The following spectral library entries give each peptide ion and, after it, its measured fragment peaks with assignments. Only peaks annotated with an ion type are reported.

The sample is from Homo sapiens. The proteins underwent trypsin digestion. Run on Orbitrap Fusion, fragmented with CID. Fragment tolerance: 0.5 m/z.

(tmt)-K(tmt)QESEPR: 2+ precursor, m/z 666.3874
(272.12 81) (y2)
(488.31 33) (y4)
(587.53 18) (b1)
(657.59 85) (parent-H2O²⁺)
(844.58 28) (b3)
(1032.62 10) (a5)
(1060.57 100) (b5)
(1061.63 40) (b5 isotope)
Chance of being right: 0.95

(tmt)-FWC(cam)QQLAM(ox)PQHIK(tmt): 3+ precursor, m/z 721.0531
(313.71 23) (y3²⁺)
(376.22 66) (y1)
(426.46 58) (y5²⁺ or b4²⁺)
(489.38 22) (y2)
(500.10 23) (y6²⁺)
(546.93 43) (b6²⁺)
(715.20 59) (parent-H2O³⁺)
(851.53 100) (y5 or b4)
(893.16 29) (y12²⁺)
(979.47 27) (b5)
Chance of being right: 0.99

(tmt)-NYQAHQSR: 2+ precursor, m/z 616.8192
(344.20 38) (b1)
(581.34 32) (y5-NH3)
(598.38 100) (y5)
(607.66 96) (parent-H2O²⁺)
(635.47 20) (b3)
(706.40 28) (b4)
(843.43 20) (b5)
(889.45 21) (y7)
Chance of being right: 0.99

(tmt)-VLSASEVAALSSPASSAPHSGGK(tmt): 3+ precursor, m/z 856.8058
(406.16 19) (y6²⁺)
(458.28 26) (b7²⁺)
(490.34 20) (y3)
(493.90 58) (b8²⁺)
(577.38 32) (y4)
(613.06 61) (y11²⁺)
(620.32 13) (b11-H2O²⁺)
(656.44 25) (y12²⁺)
(699.94 19) (y13²⁺)
(714.38 17) (y5)
(756.66 16) (y14²⁺)
(811.51 100) (y6)
(812.50 41) (y6 isotope)
(816.46 36) (b6)
(817.46 12) (b6 isotope)
(827.82 12) (y16²⁺)
(882.49 20) (y7)
(915.49 26) (b7)
(969.50 15) (y8)
(986.59 21) (b8)
(1040.00 12) (b20²⁺)
(1056.49 15) (y9)
(1057.58 40) (b9)
(1058.61 12) (b9 isotope)
(1127.57 13) (y10)
(1170.70 44) (b10)
(1224.71 77) (y11)
(1225.71 33) (y11 isotope)
(1257.69 24) (b11)
(1311.70 21) (y12)
(1326.75 22) (b12-H2O)
(1398.74 14) (y13)
Chance of being right: 0.99

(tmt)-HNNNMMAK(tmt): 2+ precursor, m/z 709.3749
(367.20 33) (b1)
(376.20 25) (y1)
(447.29 24) (y2)
(578.39 23) (y3)
(595.33 31) (b3)
(700.27 100) (parent-H2O²⁺)
(823.49 30) (y5)
(937.41 38) (y6)
(971.46 26) (b6)
(1042.58 29) (b7)
(1051.58 42) (y7)
Chance of being right: 0.99